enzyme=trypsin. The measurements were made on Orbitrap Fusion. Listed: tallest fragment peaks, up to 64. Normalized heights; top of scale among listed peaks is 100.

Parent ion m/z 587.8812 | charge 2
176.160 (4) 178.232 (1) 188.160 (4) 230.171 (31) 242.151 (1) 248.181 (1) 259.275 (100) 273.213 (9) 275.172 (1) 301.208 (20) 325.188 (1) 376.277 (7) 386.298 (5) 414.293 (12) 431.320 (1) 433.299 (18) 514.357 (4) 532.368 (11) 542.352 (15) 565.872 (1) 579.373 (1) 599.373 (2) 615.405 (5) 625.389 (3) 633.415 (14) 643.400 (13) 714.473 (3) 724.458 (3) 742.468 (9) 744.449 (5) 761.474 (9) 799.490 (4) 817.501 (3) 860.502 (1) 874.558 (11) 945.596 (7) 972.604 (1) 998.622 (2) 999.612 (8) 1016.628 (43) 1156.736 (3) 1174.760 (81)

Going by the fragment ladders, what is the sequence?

Since the precursor at m/z 587.8812 has charge 2+, its neutral mass is 1173.748 Da.

y fragments, read from the C-terminus, starting with one water and one proton (19.018):
y1 376.277: +357.259 = K(+229.16)
y2 433.299: +57.022 = G
y3 532.368: +99.069 = V
y4 633.415: +101.047 = T
y5 761.474: +128.059 = Q
y6 874.558: +113.084 = L/I
MH+ minus the last y ion: 300.20 = A with the terminal +229.16

b series, read from the N-terminus, beginning at a proton (1.007):
b1 301.208: +300.201 = A with the terminal +229.16
b2 414.293: +113.085 = L/I
b3 542.352: +128.059 = Q
b4 643.400: +101.048 = T
b5 742.468: +99.068 = V
b6 799.490: +57.022 = G
Interval from the last b ion to the full peptide (MH+ less H2O): 357.25 = K(+229.16)

The assignment is (tmt)-ALQTVGK(tmt), and calculation gives its mass as 1173.749 Da. The masses do not tell L from I, so that choice is not read from the ladders.

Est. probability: 99%
Fragment ions:
y1: 376.277
y2: 433.299
y3: 532.368
y4: 633.415
y5: 761.474
y6: 874.558
b1: 301.208
b2: 414.293
b3: 542.352
b4: 643.400
b5: 742.468
b6: 799.490
y4-H2O: 615.405
y5-NH3: 744.449
b4-H2O: 625.389
b5-H2O: 724.458
a1: 273.213
a2: 386.298
a3: 514.357
a5: 714.473
precursor-NH3++: 579.373
precursor: 1174.760
intact tag: 230.171